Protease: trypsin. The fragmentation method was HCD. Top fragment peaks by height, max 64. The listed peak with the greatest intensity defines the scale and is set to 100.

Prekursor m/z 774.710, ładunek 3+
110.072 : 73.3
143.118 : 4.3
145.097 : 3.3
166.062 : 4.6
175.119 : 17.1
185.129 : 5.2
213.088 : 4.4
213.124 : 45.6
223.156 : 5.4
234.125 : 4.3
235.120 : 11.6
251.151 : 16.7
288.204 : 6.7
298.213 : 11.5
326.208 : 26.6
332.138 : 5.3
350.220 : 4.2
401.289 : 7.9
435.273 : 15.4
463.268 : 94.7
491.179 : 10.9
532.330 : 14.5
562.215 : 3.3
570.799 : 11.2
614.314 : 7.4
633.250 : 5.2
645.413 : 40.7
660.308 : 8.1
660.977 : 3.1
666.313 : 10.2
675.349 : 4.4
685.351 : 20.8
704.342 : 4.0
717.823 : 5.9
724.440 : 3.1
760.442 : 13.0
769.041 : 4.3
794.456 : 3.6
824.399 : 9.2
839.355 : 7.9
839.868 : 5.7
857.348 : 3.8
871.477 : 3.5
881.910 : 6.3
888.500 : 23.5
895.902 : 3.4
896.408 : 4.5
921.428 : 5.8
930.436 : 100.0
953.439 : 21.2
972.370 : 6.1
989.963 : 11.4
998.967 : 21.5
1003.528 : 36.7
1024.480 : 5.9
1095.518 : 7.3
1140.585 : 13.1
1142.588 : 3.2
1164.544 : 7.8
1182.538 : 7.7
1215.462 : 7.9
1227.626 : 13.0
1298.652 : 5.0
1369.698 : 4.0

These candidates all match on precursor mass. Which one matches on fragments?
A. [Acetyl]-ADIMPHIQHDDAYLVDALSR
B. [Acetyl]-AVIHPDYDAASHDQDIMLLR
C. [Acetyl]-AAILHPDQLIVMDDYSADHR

B, i.e. [Acetyl]-AVIHPDYDAASHDQDIMLLR.

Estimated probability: 99%
Assigned peaks: {"y_16^2": 930.436, "b_4": 463.268, "imm. H": 110.072, "b_2": 213.124, "y_5": 645.413, "y_8": 1003.528, "b_3": 326.208, "y_7": 888.500, "y_17^2": 998.967, "b_8": 953.439, "y_12^2": 685.351, "y_1": 175.119, "internal IH": 251.151, "a_4": 435.273, "y_4": 532.330, "y_9": 1140.585, "y_10": 1227.626, "y_6": 760.442, "internal HP": 235.120, "a_3": 298.213, "y_17-H2O^2": 989.963, "y_9^2": 570.799, "internal PDYD": 491.179, "y_17^3": 666.313, "y_14^2": 824.399, "b_12^2": 660.308, "y_3": 401.289, "b_11-H2O": 1164.544, "b_11": 1182.538, "y_10^2": 614.314, "b_10": 1095.518, "y_2": 288.204, "y_15^2": 881.910, "b_13^2": 717.823, "b_9": 1024.480, "y_16-H2O^2": 921.428, "internal IH-CO": 223.156, "a_2": 185.129, "internal PDYDAA": 633.250, "y_11": 1298.652, "b_16^2 13C": 896.408, "b_6": 675.349, "internal PD": 213.088, "precursor-NH3^3": 769.041, "internal VIH": 350.220, "y_12": 1369.698, "y_7-NH3": 871.477, "b_16^2": 895.902, "internal PDYDA": 562.215}